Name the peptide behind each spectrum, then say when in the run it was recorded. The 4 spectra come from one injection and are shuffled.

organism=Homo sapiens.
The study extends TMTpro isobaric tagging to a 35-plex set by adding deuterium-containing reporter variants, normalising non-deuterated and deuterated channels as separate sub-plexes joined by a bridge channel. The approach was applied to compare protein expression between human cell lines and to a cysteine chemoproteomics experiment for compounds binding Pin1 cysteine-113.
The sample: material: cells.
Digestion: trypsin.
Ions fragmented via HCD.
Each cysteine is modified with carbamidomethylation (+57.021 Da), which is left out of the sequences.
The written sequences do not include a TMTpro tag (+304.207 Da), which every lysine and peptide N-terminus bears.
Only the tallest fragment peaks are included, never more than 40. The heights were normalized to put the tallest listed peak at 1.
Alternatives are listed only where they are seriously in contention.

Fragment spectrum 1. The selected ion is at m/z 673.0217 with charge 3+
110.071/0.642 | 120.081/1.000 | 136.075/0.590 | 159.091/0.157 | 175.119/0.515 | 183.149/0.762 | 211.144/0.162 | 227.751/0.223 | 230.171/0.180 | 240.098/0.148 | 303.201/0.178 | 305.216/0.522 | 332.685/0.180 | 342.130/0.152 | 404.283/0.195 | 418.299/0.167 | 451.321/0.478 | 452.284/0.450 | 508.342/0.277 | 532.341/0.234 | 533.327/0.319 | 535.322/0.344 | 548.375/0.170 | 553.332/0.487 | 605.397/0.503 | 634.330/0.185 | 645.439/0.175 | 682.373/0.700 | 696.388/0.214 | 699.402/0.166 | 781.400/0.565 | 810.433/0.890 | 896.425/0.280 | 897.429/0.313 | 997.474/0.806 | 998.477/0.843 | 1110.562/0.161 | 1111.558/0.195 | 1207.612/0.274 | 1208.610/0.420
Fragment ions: 175.12 y1; 634.33 y5; 781.40 y6; 896.43 y7; 997.47 y8; 1110.56 y9; 1207.61 y10; 452.28 b1; 553.33 b2; 682.37 b3; 810.43 b4; 535.32 b2-18; 183.15 internal-PI-28; 211.14 internal-PI; 120.08 immonium F; 305.22 intact tag; 897.43 y7 13C; 998.48 y8 13C; 1111.56 y9 13C
Plausible peptides:
* FTEQPITDFCSVIR, 90%
RT (min): 83.3

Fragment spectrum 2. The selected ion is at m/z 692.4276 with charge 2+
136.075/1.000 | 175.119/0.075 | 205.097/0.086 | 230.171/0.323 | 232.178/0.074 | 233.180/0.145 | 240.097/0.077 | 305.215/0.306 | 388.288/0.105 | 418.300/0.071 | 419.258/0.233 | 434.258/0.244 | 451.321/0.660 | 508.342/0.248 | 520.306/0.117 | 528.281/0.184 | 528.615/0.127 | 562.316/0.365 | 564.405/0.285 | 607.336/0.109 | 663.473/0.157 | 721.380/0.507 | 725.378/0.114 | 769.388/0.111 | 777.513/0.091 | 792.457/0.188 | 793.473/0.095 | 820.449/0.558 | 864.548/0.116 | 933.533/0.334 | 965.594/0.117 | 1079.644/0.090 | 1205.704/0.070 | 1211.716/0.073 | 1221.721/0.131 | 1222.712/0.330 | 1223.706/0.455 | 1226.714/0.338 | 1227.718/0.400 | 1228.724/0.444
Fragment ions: 451.32 y1; 564.41 y2; 663.47 y3; 777.51 y4; 864.55 y5; 965.59 y6; 419.26 b1; 520.31 b2; 607.34 b3; 721.38 b4; 820.45 b5; 933.53 b6; 792.46 a5; 305.22 intact tag
Plausible peptides:
* NTSNVIK, 99%
RT (min): 21.9

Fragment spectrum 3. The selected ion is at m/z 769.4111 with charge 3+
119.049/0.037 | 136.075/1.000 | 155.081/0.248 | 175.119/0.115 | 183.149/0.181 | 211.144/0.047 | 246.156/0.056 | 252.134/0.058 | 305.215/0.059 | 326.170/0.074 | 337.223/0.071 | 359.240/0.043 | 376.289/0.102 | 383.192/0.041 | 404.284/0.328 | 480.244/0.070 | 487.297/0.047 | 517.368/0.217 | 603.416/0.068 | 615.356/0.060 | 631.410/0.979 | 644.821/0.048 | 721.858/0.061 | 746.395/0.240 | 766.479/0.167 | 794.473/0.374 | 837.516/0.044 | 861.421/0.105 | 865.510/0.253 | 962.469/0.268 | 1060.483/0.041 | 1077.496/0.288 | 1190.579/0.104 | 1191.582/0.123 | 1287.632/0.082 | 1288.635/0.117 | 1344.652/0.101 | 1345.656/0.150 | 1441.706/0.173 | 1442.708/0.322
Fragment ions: 175.12 y1; 246.16 y2; 359.24 y3; 487.30 y4; 615.36 y5; 746.40 y6; 861.42 y7; 962.47 y8; 1077.50 y9; 1190.58 y10; 1287.63 y11; 1344.65 y12; 1441.71 y13; 404.28 b1; 517.37 b2; 631.41 b3; 794.47 b4; 865.51 b5; 376.29 a1; 603.42 a3; 766.48 a4; 837.52 a5; 155.08 internal-PG; 183.15 internal-PL-28; 211.14 internal-PL; 252.13 internal-PGP; 326.17 internal-PLD; 383.19 internal-GPLD; 480.24 internal-PGPLD; 136.08 immonium Y; 305.22 intact tag; 1191.58 y10 13C; 1288.64 y11 13C; 1345.66 y12 13C
Plausible peptides:
* VLNYAPGPLDTDMQQLAR, 99%
RT (min): 82.5

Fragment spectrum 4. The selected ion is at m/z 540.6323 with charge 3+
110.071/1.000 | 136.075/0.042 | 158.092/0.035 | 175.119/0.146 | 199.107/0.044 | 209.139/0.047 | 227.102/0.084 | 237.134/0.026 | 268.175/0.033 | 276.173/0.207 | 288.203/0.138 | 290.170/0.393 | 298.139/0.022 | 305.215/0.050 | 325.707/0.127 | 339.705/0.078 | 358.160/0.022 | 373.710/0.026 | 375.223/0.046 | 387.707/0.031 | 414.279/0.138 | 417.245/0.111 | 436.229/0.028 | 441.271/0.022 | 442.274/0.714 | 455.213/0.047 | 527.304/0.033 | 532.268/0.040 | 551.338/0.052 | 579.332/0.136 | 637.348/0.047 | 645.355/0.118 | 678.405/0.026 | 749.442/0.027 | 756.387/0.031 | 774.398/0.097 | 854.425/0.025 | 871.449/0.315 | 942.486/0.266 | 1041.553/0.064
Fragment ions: 175.12 y1; 288.20 y2; 417.25 y3; 532.27 y4; 645.36 y5; 774.40 y6; 387.71 y6(2+); 871.45 y7; 436.23 y7(2+); 942.49 y8; 1041.55 y9; 442.27 b1; 579.33 b2; 290.17 b2(2+); 678.41 b3; 339.71 b3(2+); 749.44 b4; 375.22 b4(2+); 158.09 y1-17; 756.39 y6-18; 854.43 y7-17; 414.28 a1; 551.34 a2; 199.11 internal-PE-28; 209.14 internal-HV-28; 227.10 internal-PE; 237.13 internal-HV; 298.14 internal-APE; 358.16 internal-ELD; 455.21 internal-PELD; 110.07 immonium H; 305.22 intact tag
Plausible peptides:
* HHVAPELDELR, 99%
RT (min): 21.8